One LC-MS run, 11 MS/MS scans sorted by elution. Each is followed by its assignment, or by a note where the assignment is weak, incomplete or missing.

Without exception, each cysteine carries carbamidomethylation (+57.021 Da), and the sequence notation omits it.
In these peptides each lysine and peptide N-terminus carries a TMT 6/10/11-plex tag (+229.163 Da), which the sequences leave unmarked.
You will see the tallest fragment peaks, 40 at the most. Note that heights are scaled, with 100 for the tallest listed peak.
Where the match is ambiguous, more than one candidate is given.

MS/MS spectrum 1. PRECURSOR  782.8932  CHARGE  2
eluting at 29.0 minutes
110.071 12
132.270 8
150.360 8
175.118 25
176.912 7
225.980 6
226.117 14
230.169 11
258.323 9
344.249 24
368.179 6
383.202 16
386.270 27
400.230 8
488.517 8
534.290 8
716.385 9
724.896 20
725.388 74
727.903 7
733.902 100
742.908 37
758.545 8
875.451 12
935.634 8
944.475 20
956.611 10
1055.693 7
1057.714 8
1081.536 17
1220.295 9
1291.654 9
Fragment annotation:
mz,ion
175.12,y1
400.23,y3
875.45,y8
386.27,b1
383.20,y3-NH3
944.48,y9-H3PO4
1081.54,y10-H3PO4
534.29,b8-H3PO4++
733.90,precursor-H3PO4++
226.12,internal-PQ
110.07,immonium H
230.17,intact tag
Candidate sequences: {"RHS[Phospho]TSSLSPQR": "45%", "RHSTSSLS[Phospho]PQR": "30%", "RHSTS[Phospho]SLSPQR": "10%", "RHSTSS[Phospho]LSPQR": "10%"}
Same sequence; the site is what is uncertain.
Neutral mass: 1563.772 Da

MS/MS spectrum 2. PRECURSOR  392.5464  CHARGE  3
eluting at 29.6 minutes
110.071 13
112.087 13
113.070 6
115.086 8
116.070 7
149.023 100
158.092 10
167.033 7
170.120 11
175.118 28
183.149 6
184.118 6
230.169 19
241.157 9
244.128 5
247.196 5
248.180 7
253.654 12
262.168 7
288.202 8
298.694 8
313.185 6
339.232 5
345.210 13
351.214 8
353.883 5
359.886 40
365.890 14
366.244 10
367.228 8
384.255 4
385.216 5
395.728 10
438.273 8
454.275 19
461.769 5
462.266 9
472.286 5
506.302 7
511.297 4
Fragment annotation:
mz,ion
175.12,y1
288.20,y2
472.29,y4
367.23,b1
184.12,b1++
262.17,b2++
158.09,y1-NH3
454.28,y4-H2O
506.30,b2-NH3
253.65,b2-NH3++
395.73,b5-H3PO4++
339.23,a1
359.89,precursor-H3PO4+++
110.07,immonium H
112.09,immonium R-NH3
230.17,intact tag
Candidate sequences: {"HRT[Phospho]PSLR": "75%", "HRTPS[Phospho]LR": "25%"}
Same sequence; the site is what is uncertain.
Neutral mass: 1174.617 Da

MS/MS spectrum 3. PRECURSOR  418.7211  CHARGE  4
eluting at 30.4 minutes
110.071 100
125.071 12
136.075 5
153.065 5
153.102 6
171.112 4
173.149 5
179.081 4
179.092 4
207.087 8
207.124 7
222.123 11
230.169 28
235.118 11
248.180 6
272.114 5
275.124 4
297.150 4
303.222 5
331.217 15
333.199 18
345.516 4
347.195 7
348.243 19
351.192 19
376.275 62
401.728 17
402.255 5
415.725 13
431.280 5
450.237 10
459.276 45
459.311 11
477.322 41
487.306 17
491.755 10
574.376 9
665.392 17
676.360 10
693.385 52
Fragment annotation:
mz,ion
376.28,y1
477.32,y2
574.38,y3
331.22,b1
459.28,b2
693.39,b4
347.20,b4++
415.73,b5++
459.31,y2-H2O
676.36,b4-NH3
450.24,b6-H3PO4++
303.22,a1
431.28,a2
665.39,a4
207.12,internal-PH-CO
235.12,internal-PH
275.12,internal-HH
110.07,immonium H
230.17,intact tag
Candidate sequences: {"TQPHHS[Phospho]TPTK": "65%", "TQPHHST[Phospho]PTK": "35%"}
Same sequence; the site is what is uncertain.
Neutral mass: 1670.855 Da

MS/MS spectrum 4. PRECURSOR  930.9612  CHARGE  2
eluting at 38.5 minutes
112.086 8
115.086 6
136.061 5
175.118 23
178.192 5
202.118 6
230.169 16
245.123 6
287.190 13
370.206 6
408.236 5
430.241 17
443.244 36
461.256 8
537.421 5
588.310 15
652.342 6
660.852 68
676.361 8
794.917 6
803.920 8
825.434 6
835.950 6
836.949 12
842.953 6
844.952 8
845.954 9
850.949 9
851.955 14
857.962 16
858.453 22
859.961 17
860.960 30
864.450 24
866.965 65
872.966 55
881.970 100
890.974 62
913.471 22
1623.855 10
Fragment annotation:
mz,ion
175.12,y1
430.24,y4
588.31,y6
913.47,y9
660.85,y13++
287.19,b1
245.12,y2-NH3
652.34,y13-NH3++
443.24,b3-H3PO4
794.92,b15-H3PO4++
881.97,precursor-H3PO4++
408.24,internal-PGPR
112.09,immonium R-NH3
230.17,intact tag
Candidate sequences: {"GSS[Phospho]PGPRPVEGTPASR": "85%"}
Molecular formula: C72[13C]4H127N23[15N]O28P
Calculated mass: 1859.9094 Da
Share of listed intensity explained: 44%
Bond coverage: 6 of 15
Neutral mass: 1859.908 Da
Order not shown by the fragments: S2-S3, P4-R7, P8-E10, G11-T12, P13-S15

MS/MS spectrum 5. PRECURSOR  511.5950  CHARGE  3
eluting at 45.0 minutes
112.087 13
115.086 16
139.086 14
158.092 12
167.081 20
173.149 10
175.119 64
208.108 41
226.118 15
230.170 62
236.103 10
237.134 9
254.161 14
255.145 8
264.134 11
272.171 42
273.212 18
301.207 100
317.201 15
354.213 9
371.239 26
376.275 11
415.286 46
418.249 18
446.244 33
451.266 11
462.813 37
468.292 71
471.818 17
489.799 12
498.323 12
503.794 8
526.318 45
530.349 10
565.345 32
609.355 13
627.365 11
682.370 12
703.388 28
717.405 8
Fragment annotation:
mz,ion
175.12,y1
371.24,y3
468.29,y4
565.35,y5
301.21,b1
526.32,b3
627.37,b4
158.09,y1-NH3
354.21,y3-NH3
451.27,y4-NH3
609.36,b4-H2O
273.21,a1
498.32,a3
226.12,internal-PQ
112.09,immonium R-NH3
230.17,intact tag
Candidate sequences: {"APQTSSS[Phospho]PPPVR": "75%", "APQTSS[Phospho]SPPPVR": "15%", "APQTS[Phospho]SSPPPVR": "10%"}
Same sequence; the site is what is uncertain.
Neutral mass: 1531.763 Da

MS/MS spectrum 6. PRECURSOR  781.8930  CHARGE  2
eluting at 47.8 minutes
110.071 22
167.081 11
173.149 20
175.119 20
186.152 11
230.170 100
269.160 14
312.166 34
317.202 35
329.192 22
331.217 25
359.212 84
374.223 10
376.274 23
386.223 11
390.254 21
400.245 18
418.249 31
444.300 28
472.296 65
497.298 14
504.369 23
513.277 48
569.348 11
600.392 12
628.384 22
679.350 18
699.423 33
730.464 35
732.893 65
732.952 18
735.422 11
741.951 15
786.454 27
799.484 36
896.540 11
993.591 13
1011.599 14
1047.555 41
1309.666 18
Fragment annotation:
mz,ion
175.12,y1
329.19,y3
513.28,y5
317.20,b1
418.25,b2
628.38,b4
699.42,b5
786.45,b6
312.17,y3-NH3
679.35,y7-H3PO4
1047.56,y11-H3PO4
390.25,a2
600.39,a4
230.17,intact tag
Candidate sequences: {"STPLASPS[Phospho]PSPGR": "98%"}
Molecular formula: C61[13C]4H109N17[15N]O24P
Calculated mass: 1561.7704 Da
Share of listed intensity explained: 43%
Bond coverage: 8 of 12
Neutral mass: 1561.771 Da
Order not shown by the fragments: P3-L4, P7-S8, P9-S10, P11-G12

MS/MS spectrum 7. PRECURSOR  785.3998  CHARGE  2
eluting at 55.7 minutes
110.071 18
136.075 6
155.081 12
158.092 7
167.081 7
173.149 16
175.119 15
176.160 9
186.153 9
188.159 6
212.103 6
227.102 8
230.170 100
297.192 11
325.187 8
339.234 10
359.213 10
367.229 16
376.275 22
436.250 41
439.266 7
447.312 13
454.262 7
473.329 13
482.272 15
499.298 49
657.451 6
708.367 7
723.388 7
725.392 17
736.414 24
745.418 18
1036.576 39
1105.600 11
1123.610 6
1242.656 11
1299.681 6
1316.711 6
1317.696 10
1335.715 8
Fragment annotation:
mz,ion
175.12,y1
499.30,y5
725.39,y7
1036.58,y10
367.23,b1
158.09,y1-NH3
482.27,y5-NH3
708.37,y7-NH3
1105.60,y11-H3PO4
436.25,b2-H3PO4
339.23,a1
736.41,precursor-H3PO4++
155.08,internal-PG
212.10,internal-PGG
227.10,internal-PE
325.19,internal-PGGL
110.07,immonium H
230.17,intact tag
Candidate sequences: {"HS[Phospho]PTLPEPGGLR": "90%"}
Molecular formula: C63[13C]4H110N18[15N]O22P
Calculated mass: 1568.7915 Da
Share of listed intensity explained: 65%
Bond coverage: 5 of 11
Neutral mass: 1568.785 Da
Order not shown by the fragments: P3-L5, P6-E7, P8-L11

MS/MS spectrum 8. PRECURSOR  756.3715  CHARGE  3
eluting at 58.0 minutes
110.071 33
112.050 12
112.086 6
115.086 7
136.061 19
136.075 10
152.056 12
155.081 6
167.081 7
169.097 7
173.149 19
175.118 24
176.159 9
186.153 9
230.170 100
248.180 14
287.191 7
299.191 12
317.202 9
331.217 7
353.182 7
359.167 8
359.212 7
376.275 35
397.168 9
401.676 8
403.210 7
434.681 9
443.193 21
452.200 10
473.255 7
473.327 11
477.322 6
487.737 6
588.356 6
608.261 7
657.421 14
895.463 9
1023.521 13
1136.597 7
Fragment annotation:
mz,ion
175.12,y1
895.46,y8
1023.52,y9
1136.60,y10
397.17,b1
608.26,b3
401.68,b5++
452.20,b6++
403.21,b6-H3PO4++
443.19,b6-H2O++
110.07,immonium H
112.09,immonium R-NH3
136.08,immonium Y
230.17,intact tag
Candidate sequences: {"S[Phospho]PNHGTVELQGSQTALYR": "90%"}
Molecular formula: C91[13C]4H153N27[15N]O34P
Calculated mass: 2266.0946 Da
Share of listed intensity explained: 50%
Bond coverage: 8 of 17
Neutral mass: 2266.093 Da
Order not shown by the fragments: P2-N3, H4-G5, V7-E8, G11-Y17

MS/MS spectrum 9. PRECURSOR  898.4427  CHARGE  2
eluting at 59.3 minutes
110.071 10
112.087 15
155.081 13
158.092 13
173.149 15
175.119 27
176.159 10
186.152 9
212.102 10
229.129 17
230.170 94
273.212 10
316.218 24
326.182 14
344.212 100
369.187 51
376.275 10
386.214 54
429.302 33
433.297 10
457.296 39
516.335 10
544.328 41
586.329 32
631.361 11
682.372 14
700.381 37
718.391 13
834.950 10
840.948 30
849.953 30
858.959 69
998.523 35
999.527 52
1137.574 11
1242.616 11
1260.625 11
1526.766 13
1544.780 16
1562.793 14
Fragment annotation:
mz,ion
175.12,y1
386.21,y4
586.33,y6
998.52,y10
344.21,b1
457.30,b2
544.33,b3
631.36,b4
158.09,y1-NH3
369.19,y4-NH3
700.38,b5-H3PO4
316.22,a1
429.30,a2
516.34,a3
155.08,internal-PG
212.10,internal-PGG
112.09,immonium R-NH3
230.17,intact tag
Candidate sequences: {"NISSS[Phospho]PSVESLPGGR": "85%", "NISSSPS[Phospho]VESLPGGR": "10%"}
Same sequence; the site is what is uncertain.
Molecular formula: C69[13C]4H124N20[15N]O29P
Calculated mass: 1794.8716 Da
Share of listed intensity explained: 62%
Bond coverage: 8 of 14
Neutral mass: 1794.871 Da
Order not shown by the fragments: P6-E9, S10-L11, P12-G14

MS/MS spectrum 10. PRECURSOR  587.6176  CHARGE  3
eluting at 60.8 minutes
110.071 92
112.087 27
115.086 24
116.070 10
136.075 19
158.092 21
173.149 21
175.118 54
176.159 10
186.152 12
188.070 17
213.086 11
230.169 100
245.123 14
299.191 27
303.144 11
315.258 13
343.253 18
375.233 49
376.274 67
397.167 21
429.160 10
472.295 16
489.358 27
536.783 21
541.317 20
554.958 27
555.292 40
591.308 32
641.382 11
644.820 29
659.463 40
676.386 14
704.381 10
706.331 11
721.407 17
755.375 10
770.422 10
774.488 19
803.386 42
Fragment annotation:
mz,ion
175.12,y1
375.23,y3
591.31,y5
706.33,y6
803.39,y7
343.25,b1
472.30,b2
158.09,y1-NH3
245.12,y2-NH3
541.32,b3-H3PO4
704.38,b4-H3PO4
536.78,b7-H3PO4++
644.82,b9-H3PO4++
315.26,a1
554.96,precursor-H3PO4+++
429.16,internal-PDTD
112.09,immonium R-NH3
136.08,immonium Y
230.17,intact tag
555.29,precursor-H3PO4+++ 13C
Candidate sequences: {"LES[Phospho]YRPDTDLSR": "99%"}
Molecular formula: C69[13C]4H119N19[15N]O28P
Calculated mass: 1759.8345 Da
Share of listed intensity explained: 55%
Bond coverage: 7 of 11
Neutral mass: 1759.831 Da
Order not shown by the fragments: S3-R5, T8-D9, L10-S11

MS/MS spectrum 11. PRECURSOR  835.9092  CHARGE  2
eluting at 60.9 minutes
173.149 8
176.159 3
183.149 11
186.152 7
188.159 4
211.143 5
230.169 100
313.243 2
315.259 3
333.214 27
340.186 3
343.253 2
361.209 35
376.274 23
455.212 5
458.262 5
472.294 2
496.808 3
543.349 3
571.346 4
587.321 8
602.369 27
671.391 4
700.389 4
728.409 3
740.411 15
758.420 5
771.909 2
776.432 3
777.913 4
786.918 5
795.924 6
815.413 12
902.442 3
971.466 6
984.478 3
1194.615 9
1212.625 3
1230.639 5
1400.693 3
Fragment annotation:
mz,ion
376.27,y1
602.37,y3
361.21,b1
458.26,b2
571.35,b3
700.39,b4
815.41,b5
902.44,b6
671.39,y4-H3PO4
758.42,y5-H3PO4
1212.63,y9-H3PO4
971.47,b7-H3PO4
333.21,a1
543.35,a3
786.92,precursor-H3PO4++
183.15,internal-PI-CO
211.14,internal-PI
340.19,internal-PIE
455.21,internal-PIED
230.17,intact tag
Candidate sequences: {"MPIEDSS[Phospho]PEK": "99%"}
Molecular formula: C63[13C]8H118N13[15N]2O26PS
Calculated mass: 1669.8040 Da
Share of listed intensity explained: 75%
Bond coverage: 8 of 9
Neutral mass: 1669.804 Da
Order not shown by the fragments: P8-E9

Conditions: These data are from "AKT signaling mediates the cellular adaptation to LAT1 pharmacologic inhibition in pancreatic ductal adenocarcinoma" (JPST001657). The specimen is from Homo sapiens. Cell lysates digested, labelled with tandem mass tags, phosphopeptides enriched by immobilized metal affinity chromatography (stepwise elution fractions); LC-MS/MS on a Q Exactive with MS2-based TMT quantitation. The digestion used trypsin. The mass spectrometer was Q Exactive.